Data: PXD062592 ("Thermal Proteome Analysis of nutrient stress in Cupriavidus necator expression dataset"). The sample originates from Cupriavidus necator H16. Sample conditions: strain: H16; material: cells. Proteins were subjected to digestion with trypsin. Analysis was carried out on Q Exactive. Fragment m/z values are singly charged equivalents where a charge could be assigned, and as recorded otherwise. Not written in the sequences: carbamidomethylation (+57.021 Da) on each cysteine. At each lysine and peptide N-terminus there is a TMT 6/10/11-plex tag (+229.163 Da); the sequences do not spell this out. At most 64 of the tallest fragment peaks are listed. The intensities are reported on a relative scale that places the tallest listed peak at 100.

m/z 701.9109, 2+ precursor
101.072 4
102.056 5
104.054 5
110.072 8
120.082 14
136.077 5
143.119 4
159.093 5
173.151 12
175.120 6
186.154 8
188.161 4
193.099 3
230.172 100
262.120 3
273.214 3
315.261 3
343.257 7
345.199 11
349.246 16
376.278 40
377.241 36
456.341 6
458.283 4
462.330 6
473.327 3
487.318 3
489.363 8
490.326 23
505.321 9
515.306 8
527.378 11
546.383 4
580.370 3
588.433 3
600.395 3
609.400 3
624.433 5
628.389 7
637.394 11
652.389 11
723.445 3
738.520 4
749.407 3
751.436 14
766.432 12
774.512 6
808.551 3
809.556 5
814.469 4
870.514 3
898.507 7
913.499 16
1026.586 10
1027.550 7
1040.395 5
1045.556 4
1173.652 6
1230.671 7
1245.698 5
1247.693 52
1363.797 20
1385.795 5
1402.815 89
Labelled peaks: 376.278 = y1; 505.321 = y2; 652.389 = y3; 766.432 = y4; 913.499 = y5; 1026.586 = y6; 377.241 = b1; 490.326 = b2; 637.394 = b3; 751.436 = b4; 898.507 = b5; 1027.550 = b6; 749.407 = y4-NH3; 349.246 = a1; 462.330 = a2; 609.400 = a3; 723.445 = a4; 870.514 = a5; 1402.815 = prec; 102.056 = imm(E); 120.082 = imm(F); 230.172 = tag ion
Peptide call: FLFNFEK, high, 99%
Formula: C64[13C]8H105N11[15N]2O15 | Explained intensity: 61% | Source protein: Glutathione S-transferase (sspA, Q0K6A8) | Species: Cupriavidus necator | Termini: one end was not made by the enzyme